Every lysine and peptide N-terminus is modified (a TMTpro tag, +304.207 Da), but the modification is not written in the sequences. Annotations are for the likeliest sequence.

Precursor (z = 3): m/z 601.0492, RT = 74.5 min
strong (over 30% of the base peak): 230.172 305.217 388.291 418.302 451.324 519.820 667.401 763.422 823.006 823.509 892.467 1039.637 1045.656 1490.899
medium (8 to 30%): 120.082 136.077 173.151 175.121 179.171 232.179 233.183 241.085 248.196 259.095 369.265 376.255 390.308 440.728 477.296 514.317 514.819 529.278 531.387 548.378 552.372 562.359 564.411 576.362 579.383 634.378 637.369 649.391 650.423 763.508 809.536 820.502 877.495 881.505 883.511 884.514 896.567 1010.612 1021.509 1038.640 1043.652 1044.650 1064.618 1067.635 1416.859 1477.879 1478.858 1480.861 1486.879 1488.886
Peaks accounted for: y1 (451.324), y2 (579.383), y3 (650.423), y4 (763.508), y6 (1064.618), b1 2+ (369.265), b3 (1038.640), b3 2+ (519.820), b4 2+ (576.362), y2-NH3 (562.359), b6-NH3 2+ (667.401), whole tag (305.217)
Possible sequences: {"KWDLAQK": 0.99}
Mods: only the fixed ones
Theoretical neutral mass: 1800.1079 Da
Precursor mass error: +9.9 ppm
Bonds covered: 5 of 6
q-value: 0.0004
Source protein: Kinesin-like protein KIF21A (Kif21a, Q9QXL2)
Protein positions: 1565-1571
Organism: Mus musculus
Further peaks fit a co-eluting peptide: ISEEEELDTK/3 at m/z 601.00, with y2 (552.372), b3 (634.378), b4 (763.422), b5 (892.467), b6 (1021.509)

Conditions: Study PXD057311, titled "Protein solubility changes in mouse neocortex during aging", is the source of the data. Sampled organism(s): Mus musculus. The sample: run type: fraction series; material: neocortex; fraction: basic pH fraction 30. The sample was digested using trypsin. Instrument: Orbitrap Exploris 480; fragmentation: HCD.